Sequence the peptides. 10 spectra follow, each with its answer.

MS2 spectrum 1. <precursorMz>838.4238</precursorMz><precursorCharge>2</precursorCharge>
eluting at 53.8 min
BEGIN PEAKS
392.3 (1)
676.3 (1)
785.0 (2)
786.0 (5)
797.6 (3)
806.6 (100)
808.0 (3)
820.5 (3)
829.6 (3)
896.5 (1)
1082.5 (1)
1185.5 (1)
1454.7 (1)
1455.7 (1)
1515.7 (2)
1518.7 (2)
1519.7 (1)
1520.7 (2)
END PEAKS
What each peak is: 392.3: b1, 829.6: parent-H2O^2, 896.5: b6, 1082.5: b8, 1185.5: y11
Top candidate: (tmtpro)-SVGQGYSVGQSM(ox)R (90%)
Calculated monoisotopic mass: 1674.8320 Da; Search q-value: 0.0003; Measured neutral mass: 1674.833 Da

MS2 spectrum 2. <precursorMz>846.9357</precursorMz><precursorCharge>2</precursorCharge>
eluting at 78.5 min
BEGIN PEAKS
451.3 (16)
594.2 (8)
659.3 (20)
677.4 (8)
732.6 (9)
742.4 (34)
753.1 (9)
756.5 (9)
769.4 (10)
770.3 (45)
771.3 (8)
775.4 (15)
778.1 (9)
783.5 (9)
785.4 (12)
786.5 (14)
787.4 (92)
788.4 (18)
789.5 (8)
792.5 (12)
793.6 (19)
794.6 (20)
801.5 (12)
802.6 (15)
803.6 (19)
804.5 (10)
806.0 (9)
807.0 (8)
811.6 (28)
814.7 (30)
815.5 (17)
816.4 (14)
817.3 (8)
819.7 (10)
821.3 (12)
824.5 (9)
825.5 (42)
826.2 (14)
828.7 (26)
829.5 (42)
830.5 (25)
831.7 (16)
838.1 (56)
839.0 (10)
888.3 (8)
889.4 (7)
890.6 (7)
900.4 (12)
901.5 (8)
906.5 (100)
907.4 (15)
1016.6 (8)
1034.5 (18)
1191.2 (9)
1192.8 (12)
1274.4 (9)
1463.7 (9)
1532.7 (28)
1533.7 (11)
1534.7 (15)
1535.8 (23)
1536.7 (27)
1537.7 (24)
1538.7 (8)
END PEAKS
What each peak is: 659.3: y5, 769.4: y6-H2O, 770.3: y6-NH3, 771.3: y6-NH3 M+1, 787.4: y6, 788.4: y6 M+1, 838.1: parent-H2O^2, 906.5: b6, 907.4: b6 M+1, 1016.6: b7-H2O, 1034.5: b7
Top candidate: (tmtpro)-SANLTDQPSWNR (90%)
Calculated monoisotopic mass: 1691.8552 Da; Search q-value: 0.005; Measured neutral mass: 1691.857 Da

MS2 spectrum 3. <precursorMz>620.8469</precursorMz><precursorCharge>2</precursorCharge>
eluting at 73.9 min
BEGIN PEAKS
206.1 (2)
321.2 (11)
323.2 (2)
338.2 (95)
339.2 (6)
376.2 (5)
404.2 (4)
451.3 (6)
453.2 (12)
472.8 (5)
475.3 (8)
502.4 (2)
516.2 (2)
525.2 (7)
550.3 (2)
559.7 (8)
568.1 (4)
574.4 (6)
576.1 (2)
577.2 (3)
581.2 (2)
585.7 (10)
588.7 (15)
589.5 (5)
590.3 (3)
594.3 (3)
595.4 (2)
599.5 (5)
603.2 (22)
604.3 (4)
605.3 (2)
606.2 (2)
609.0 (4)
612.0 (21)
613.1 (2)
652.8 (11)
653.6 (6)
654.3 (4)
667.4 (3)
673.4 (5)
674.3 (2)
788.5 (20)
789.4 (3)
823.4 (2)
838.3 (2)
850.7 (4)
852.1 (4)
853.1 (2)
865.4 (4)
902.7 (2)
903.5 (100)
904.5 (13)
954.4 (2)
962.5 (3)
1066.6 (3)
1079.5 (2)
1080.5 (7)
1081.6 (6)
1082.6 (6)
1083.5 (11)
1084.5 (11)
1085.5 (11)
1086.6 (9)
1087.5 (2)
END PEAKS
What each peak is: 321.2: y2-NH3, 338.2: y2, 376.2: b1, 453.2: y3, 475.3: b2, 550.3: y4-H2O, 574.4: b3, 612.0: parent-H2O^2, 667.4: y5, 673.4: b4, 674.3: b4 M+1, 788.5: b5, 789.4: b5 M+1, 865.4: y7, 903.5: b6, 904.5: b6 M+1, 1066.6: b7
Top candidate: (tmtpro)-AVVVDDYR (99%)
Calculated monoisotopic mass: 1239.6784 Da; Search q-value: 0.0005; Measured neutral mass: 1239.679 Da

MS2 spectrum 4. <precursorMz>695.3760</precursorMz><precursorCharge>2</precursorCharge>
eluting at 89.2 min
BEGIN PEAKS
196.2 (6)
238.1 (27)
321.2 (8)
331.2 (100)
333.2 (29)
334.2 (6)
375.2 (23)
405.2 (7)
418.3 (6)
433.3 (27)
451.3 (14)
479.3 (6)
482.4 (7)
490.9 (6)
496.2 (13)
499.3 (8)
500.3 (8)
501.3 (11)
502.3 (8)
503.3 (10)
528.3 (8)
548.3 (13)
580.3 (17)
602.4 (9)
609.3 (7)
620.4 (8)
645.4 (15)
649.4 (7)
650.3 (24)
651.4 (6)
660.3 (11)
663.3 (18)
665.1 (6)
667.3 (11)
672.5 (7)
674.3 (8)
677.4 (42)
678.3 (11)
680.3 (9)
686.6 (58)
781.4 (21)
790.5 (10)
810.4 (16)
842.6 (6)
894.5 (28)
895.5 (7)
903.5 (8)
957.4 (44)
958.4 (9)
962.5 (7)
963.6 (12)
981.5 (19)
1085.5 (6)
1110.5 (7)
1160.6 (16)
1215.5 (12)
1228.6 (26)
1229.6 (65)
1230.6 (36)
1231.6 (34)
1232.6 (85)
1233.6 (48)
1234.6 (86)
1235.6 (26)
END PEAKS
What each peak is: 405.2: a1, 433.3: b1, 496.2: y4, 580.3: b2, 609.3: y5, 649.4: b3-H2O, 650.3: b3-NH3, 651.4: b3-NH3 M+1, 667.3: b3, 686.6: parent-H2O^2, 781.4: b4, 810.4: y7, 894.5: b5, 895.5: b5 M+1, 957.4: y8, 958.4: y8 M+1, 981.5: b6, 1110.5: b7-H2O, 1215.5: b8
Top candidate: (tmtpro)-QFSNISFSR (99%)
Calculated monoisotopic mass: 1388.7373 Da; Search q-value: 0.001; Measured neutral mass: 1388.737 Da

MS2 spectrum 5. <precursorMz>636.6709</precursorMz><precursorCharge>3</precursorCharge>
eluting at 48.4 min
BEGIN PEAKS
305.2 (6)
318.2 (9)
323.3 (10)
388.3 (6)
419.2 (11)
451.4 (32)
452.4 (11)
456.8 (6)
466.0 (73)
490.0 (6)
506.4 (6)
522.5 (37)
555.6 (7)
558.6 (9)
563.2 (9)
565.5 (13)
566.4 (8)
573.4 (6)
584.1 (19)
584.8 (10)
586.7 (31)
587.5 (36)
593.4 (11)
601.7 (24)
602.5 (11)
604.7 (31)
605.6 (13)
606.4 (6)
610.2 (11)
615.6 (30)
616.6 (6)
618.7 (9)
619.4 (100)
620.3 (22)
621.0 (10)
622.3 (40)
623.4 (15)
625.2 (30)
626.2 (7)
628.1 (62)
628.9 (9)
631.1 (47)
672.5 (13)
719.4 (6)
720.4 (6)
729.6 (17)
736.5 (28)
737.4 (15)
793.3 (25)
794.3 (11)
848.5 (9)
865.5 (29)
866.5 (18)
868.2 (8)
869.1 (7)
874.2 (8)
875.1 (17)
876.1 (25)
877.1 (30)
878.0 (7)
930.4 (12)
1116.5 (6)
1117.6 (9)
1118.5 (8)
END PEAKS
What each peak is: 451.4: y1, 452.4: y1 M+1, 456.8: b5-H2O^2, 466.0: b5^2, 490.0: y6^2, 522.5: b6^2, 558.6: y7^2, 563.2: b2, 565.5: y2, 586.7: b7^2, 622.3: y3, 623.4: y3 M+1, 631.1: parent-H2O^3, 672.5: b9^2, 719.4: y4-NH3, 720.4: b10-H2O^2, 729.6: b10^2, 736.5: y4, 737.4: y4 M+1, 793.3: b4, 794.3: b4 M+1, 865.5: y5, 866.5: y5 M+1, 930.4: b5
Top candidate: (tmtpro)-EETEHLENGNK(tmtpro) (99%)
Calculated monoisotopic mass: 1906.9882 Da; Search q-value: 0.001; Measured neutral mass: 1906.991 Da

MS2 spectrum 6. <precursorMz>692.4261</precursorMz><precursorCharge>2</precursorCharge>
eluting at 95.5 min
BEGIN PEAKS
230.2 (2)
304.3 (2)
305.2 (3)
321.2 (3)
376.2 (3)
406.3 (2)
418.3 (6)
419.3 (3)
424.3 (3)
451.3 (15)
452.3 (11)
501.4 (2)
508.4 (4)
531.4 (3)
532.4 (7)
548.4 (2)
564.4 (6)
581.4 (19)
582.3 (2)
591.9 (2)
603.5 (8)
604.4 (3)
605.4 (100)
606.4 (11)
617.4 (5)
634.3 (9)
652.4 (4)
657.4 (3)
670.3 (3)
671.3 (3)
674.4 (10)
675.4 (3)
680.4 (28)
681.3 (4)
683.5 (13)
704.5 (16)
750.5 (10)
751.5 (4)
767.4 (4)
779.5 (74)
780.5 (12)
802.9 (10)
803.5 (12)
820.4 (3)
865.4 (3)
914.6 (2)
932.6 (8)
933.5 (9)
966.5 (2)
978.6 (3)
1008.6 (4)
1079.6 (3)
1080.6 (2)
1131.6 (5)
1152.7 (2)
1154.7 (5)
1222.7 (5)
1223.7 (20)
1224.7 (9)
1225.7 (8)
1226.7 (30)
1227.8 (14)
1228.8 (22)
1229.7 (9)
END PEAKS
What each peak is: 424.3: a1, 451.3: y1, 452.3: b1, 508.4: y2, 581.4: b2, 582.3: b2 M+1, 605.4: y3, 606.4: y3 M+1, 652.4: a3, 680.4: b3, 681.3: b3 M+1, 683.5: parent-H2O^2, 704.5: y4, 779.5: b4, 780.5: b4 M+1, 803.5: y5, 914.6: y6-H2O, 932.6: y6, 933.5: b6
Top candidate: (tmtpro)-FEVVPGK(tmtpro) (99%)
Calculated monoisotopic mass: 1382.8419 Da; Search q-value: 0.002; Measured neutral mass: 1382.838 Da

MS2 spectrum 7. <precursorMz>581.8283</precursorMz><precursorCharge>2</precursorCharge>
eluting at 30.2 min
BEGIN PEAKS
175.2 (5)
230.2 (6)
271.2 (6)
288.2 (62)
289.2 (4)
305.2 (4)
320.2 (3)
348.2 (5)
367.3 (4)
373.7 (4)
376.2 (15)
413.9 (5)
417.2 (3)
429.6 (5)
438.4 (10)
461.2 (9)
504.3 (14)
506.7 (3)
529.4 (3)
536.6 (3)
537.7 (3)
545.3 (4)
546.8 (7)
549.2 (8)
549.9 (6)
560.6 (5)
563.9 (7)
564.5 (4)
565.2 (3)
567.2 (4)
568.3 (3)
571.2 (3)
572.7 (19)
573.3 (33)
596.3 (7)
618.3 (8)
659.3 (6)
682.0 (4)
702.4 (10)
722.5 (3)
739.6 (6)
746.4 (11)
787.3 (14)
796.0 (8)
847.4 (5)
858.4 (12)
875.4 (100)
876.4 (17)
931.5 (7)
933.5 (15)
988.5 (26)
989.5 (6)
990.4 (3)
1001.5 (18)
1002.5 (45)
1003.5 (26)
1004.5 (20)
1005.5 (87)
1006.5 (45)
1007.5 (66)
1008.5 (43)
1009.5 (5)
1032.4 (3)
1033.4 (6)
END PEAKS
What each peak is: 175.2: y1, 271.2: y2-NH3, 288.2: y2, 348.2: a1, 376.2: b1, 417.2: y3, 504.3: b2, 545.3: y4, 572.7: parent-H2O^2, 618.3: b3, 659.3: y5, 746.4: b4, 787.3: y6, 847.4: a5, 858.4: b5-NH3, 875.4: b5, 876.4: b5 M+1, 988.5: b6, 989.5: b6 M+1
Top candidate: (tmtpro)-AQNQELR (99%)
Calculated monoisotopic mass: 1161.6427 Da; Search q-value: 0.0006; Measured neutral mass: 1161.642 Da

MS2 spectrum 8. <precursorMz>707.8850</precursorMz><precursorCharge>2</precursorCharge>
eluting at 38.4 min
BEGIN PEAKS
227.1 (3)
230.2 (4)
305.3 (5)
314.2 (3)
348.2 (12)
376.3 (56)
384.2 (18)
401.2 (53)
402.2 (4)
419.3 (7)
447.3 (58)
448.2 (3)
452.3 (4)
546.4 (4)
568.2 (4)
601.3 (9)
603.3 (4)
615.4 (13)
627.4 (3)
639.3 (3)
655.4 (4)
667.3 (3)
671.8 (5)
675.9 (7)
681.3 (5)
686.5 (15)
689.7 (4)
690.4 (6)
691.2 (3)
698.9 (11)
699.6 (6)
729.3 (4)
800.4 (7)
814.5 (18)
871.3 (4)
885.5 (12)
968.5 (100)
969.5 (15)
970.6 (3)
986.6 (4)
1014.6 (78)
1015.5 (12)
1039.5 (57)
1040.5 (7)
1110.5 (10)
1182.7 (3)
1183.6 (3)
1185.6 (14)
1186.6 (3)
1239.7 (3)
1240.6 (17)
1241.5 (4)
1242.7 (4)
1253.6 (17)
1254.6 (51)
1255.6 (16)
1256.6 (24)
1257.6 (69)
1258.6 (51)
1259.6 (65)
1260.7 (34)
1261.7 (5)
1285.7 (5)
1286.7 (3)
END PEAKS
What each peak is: 348.2: a1, 376.3: b1, 384.2: y3-NH3, 401.2: y3, 402.2: y3 M+1, 419.3: a2, 447.3: b2, 448.2: b2 M+1, 601.3: y5, 615.4: b4, 686.5: b5, 698.9: parent-H2O^2, 729.3: y6, 800.4: y7, 814.5: b6, 885.5: b7, 968.5: y9, 969.5: y9 M+1, 986.6: a8, 1014.6: b8, 1015.5: b8 M+1, 1039.5: y10, 1040.5: y10 M+1, 1240.6: b10, 1241.5: b10 M+1
Top candidate: (tmtpro)-AAPAAQAEPER (99%)
Calculated monoisotopic mass: 1413.7537 Da; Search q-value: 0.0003; Measured neutral mass: 1413.755 Da

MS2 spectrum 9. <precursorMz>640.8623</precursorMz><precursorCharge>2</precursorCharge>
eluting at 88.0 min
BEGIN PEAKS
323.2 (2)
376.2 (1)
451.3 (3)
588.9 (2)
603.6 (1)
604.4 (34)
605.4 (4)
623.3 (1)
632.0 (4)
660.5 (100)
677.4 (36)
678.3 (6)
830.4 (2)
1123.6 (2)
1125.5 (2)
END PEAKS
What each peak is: 376.2: b1, 451.3: y3, 604.4: b3, 605.4: b3 M+1, 632.0: parent-H2O^2, 677.4: y5, 678.3: y5 M+1, 830.4: b5
Top candidate: (tmtpro)-ALDPEIYR (90%)
Calculated monoisotopic mass: 1279.7097 Da; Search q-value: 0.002; Measured neutral mass: 1279.710 Da

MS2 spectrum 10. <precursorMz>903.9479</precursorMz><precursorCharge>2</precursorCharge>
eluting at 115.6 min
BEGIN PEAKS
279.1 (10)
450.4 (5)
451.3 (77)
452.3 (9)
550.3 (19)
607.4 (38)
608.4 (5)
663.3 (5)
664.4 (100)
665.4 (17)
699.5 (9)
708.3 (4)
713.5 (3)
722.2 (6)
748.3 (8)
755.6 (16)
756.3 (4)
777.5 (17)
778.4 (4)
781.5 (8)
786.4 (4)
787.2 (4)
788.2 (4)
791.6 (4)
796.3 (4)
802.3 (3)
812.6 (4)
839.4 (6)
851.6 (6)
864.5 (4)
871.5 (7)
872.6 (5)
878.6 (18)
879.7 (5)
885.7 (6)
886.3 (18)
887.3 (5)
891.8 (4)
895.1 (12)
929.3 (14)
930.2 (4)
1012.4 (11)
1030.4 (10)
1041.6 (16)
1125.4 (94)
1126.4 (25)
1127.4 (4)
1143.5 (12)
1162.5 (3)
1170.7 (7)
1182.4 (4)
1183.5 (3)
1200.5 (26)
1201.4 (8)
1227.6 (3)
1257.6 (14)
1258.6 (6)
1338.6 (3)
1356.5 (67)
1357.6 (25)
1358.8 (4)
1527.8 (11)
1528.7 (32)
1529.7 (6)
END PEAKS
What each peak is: 451.3: y1, 452.3: y1 M+1, 550.3: b4 or y2, 607.4: y3, 608.4: y3 M+1, 664.4: y4, 665.4: y4 M+1, 748.3: b6-H2O, 777.5: y5, 778.4: y5 M+1, 839.4: y12^2, 878.6: y6, 879.7: y6 M+1, 895.1: parent-H2O^2, 929.3: b7, 930.2: b7 M+1, 1012.4: b8-H2O, 1030.4: b8, 1041.6: y7, 1125.4: b9-H2O, 1126.4: b9-H2O M+1, 1143.5: b9, 1170.7: y8, 1182.4: b10-H2O, 1183.5: b10-H2O M+1, 1200.5: b10, 1201.4: b10 M+1, 1257.6: b11, 1258.6: b11 M+1, 1338.6: b12-H2O, 1356.5: b12, 1357.6: b12 M+1
Top candidate: (ac)-SSM(ox)WSEYTIGGVK(tmtpro) (99%)
Calculated monoisotopic mass: 1805.8830 Da; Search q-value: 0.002; Measured neutral mass: 1805.881 Da

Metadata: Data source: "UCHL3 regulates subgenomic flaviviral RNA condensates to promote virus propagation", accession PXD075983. Organism(s): Homo sapiens. The study asks which host proteins associate with Zika virus subgenomic flaviviral RNA (sfRNA) during infection. HEK293 cells expressing a BoxB-tagged sfRNA or a control RNA motif together with the BASU biotin ligase were infected with Zika virus or mock-infected, and biotinylated proteins were captured on streptavidin and quantified by isobaric-labelled LC-MS/MS. Sample conditions: strain: HEK293; material: streptavidin pulldown of cell lysate; extract: biotinylated proteins (BASU proximity labelling, streptavidin enrichment); mixed conditions: ZIKV sfRNA-BoxB or control RNA motif, Zika virus or mock infection. Proteins were digested with trypsin. Mass spectrometer Q Exactive HF, fragmentation CID. The fragment scans are low resolution (about ±0.5 m/z).